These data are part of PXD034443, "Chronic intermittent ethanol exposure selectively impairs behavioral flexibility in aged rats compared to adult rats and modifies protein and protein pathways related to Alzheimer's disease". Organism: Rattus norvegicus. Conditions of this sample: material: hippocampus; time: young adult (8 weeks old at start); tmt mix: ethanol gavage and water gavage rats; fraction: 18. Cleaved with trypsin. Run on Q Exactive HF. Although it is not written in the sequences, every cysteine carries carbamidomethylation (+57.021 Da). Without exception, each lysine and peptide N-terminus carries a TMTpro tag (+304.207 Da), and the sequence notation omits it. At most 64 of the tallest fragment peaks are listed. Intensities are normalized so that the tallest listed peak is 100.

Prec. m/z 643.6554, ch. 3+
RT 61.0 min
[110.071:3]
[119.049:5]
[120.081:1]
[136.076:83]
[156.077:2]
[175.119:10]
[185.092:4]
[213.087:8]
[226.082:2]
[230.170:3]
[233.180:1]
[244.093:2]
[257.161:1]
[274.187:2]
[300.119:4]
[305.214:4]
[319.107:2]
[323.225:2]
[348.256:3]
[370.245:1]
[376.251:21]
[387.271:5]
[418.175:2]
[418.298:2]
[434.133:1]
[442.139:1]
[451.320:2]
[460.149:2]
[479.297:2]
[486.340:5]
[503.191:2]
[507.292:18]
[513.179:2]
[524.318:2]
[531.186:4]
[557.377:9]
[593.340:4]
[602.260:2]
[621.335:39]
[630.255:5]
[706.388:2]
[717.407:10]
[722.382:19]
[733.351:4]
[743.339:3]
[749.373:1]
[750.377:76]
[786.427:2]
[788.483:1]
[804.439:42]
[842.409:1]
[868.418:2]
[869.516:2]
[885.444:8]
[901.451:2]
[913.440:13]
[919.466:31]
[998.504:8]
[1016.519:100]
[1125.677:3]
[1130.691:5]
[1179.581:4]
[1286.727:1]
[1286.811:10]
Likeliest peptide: AMNEYPDSCAVLVR (0.99)
Mods: only the fixed ones
Formula: C76[13C]7H134N20[15N]2O26S2
Calculated monoisotopic mass: 1927.9457 Da
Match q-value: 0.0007
Taxon: Rattus norvegicus
Measured neutral mass: 1927.944 Da
Residues whose order the peaks leave open: none
Assignments:
  1016.52 y9+
  136.08 imm Y
  750.38 b4+
  804.44 y7+
  621.34 b3+
  919.47 y8+
  376.25 b1+
  722.38 a4+
  507.29 b2+
  913.44 b5+
  175.12 y1+
  717.41 y6+
  557.38 y5+
  213.09 int PD
  998.50 y9-H2O+
  885.44 a5+
  387.27 y3+
  486.34 y4+
  630.26 int PDSCAV
  185.09 int PD-CO
  531.19 int PDSCA
  305.21 whole tag
  300.12 int PDS
  733.35 b4-NH3+
  1179.58 y10+
  593.34 a3+
  348.26 a1+
  274.19 y2+
  901.45 y8-H2O+
  244.09 int NE
  226.08 int NE-H2O
  319.11 int SCA
  479.30 a2+
  460.15 int PDSC
  418.18 int SCAV
  786.43 y7-H2O+
  370.25 y3-NH3+
  257.16 y2-NH3+
  434.13 int DSCA